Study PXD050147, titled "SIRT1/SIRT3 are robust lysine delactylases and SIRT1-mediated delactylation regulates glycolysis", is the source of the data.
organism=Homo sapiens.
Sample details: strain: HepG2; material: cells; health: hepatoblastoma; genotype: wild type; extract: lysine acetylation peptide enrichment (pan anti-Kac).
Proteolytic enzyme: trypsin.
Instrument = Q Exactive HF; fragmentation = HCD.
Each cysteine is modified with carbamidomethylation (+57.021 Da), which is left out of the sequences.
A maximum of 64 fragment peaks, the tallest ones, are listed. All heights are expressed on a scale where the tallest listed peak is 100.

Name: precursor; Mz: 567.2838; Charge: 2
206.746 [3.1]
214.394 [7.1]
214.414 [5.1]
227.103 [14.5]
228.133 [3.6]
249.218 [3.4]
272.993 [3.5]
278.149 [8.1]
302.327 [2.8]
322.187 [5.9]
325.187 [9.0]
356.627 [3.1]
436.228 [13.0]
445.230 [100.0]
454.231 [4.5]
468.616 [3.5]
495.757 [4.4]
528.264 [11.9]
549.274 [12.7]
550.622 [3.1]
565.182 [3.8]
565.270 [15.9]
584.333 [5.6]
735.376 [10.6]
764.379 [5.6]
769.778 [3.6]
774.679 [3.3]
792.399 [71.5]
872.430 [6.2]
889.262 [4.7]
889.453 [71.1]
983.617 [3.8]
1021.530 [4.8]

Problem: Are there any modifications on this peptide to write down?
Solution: Yes, this peptide carries acetylation on the N-terminus and acetylation on K5.

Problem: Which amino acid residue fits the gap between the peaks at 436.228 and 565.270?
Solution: The difference is 129.042, which corresponds to glutamate (E), residue mass 129.043.

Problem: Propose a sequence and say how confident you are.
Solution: [Acetyl]-TTPGK[Acetyl]ENFR
Probability correct: 0.99

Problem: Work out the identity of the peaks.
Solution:
227.103,b2-H2O
228.133,int(GK[Acetyl])
322.187,y2
325.187,int(PGK[Acetyl])
436.228,y3
445.230,y7^2+
454.231,int(PGK[Acetyl]E)
495.757,y8^2+
565.270,y4
735.376,y5
792.399,y6
872.430,y7-NH3
889.453,y7

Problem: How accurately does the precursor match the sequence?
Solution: Error +1.6 ppm vs. calculated m/z 567.2829.